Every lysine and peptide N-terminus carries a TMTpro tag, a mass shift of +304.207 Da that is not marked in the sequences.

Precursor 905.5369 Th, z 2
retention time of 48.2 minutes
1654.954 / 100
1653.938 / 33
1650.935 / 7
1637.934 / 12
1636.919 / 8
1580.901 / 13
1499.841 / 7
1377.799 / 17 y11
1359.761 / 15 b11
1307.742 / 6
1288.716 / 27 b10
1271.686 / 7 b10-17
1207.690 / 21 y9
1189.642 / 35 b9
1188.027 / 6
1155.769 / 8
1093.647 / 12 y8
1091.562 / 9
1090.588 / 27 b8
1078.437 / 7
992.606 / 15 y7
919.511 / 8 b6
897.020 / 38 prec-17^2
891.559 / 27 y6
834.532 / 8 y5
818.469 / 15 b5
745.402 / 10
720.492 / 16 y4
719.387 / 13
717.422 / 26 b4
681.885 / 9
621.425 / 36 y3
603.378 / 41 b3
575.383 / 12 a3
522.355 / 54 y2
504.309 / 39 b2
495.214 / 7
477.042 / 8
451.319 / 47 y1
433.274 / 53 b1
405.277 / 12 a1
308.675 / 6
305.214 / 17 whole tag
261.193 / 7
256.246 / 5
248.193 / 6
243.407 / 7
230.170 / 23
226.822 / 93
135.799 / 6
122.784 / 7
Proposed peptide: QAVNTTGNVVAK
Conf.: secure
Molecular formula: C66[13C]14H138N18[15N]4O24; Error: -0.7 ppm; Backbone bonds with an ion: 11 of 11; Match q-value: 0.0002; Source protein: Uncharacterized protein (Bd0401, Q6MQQ9); Taxon: Bdellovibrio bacteriovorus; Precursor neutral mass: 1809.059 Da; Order not shown by the fragments: none

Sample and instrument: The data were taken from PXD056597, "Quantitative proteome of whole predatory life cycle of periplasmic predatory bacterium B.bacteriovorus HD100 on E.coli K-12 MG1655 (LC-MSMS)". The sample under study is from Bdellovibrio bacteriovorus HD100. Recorded for this sample: strain: HD100 and K-12 MG1655; material: cell pellet; genotype: wild type; medium: Ca/HEPES buffer. Digest: trypsin. Measured on Orbitrap Fusion Lumos.